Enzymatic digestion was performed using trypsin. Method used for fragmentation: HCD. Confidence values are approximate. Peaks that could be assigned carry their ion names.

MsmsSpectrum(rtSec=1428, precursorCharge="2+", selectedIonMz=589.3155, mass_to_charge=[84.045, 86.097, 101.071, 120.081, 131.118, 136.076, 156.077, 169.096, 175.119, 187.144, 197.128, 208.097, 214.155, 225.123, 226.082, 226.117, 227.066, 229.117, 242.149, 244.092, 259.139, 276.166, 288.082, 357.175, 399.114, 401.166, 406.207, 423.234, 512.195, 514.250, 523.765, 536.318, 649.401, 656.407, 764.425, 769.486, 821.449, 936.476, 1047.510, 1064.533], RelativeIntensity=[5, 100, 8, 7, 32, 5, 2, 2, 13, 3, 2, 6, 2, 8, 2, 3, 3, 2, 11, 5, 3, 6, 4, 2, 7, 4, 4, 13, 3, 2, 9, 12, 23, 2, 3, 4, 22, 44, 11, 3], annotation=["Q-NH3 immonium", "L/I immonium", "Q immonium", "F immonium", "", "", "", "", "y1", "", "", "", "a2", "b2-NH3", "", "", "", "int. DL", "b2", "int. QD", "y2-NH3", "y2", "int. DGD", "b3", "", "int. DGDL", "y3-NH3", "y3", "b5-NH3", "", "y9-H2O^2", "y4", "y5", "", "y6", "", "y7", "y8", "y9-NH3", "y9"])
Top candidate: LQDGDLLFTR
ID confidence: 99%
Chemical formula: C52H84N14O17
Cleavages seen: 9 of 9
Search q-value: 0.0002
Measured neutral mass: 1176.616 Da